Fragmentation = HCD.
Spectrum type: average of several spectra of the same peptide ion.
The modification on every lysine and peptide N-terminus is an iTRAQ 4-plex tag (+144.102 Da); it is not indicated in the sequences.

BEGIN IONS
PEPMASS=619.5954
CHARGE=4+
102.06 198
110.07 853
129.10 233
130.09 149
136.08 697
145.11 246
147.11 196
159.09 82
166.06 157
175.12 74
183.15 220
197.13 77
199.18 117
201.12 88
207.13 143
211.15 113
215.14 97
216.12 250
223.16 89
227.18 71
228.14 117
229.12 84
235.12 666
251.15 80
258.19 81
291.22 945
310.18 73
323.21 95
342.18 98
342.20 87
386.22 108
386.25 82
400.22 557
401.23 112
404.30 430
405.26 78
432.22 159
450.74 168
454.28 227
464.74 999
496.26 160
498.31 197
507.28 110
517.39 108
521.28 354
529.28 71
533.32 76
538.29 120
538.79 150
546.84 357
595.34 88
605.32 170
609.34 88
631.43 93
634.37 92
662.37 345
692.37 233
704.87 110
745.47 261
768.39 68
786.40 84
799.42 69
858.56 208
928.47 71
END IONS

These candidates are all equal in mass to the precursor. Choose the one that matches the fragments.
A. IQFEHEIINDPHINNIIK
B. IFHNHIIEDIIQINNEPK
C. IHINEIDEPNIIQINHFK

IQFEHEIINDPHINNIIK (A).

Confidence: almost certain
Labelled peaks: [(102.06, "imm. E"), (110.07, "imm. H"), (145.11, "intact tag"), (199.18, "int II-CO"), (207.13, "int PH-CO"), (223.16, "int HI-CO"), (227.18, "int II"), (228.14, "int IN"), (235.12, "int PH"), (251.15, "int HI"), (258.19, "b1"), (291.22, "y1"), (342.18, "int INN"), (386.25, "b2"), (400.22, "b5++"), (404.30, "y2"), (464.74, "b6++"), (498.31, "y7++"), (517.39, "y3"), (521.28, "b7++"), (533.32, "b3"), (546.84, "y8++"), (631.43, "y4"), (634.37, "a4"), (662.37, "b4"), (692.37, "b10++"), (745.47, "y5"), (799.42, "b5"), (858.56, "y6"), (928.47, "b6")]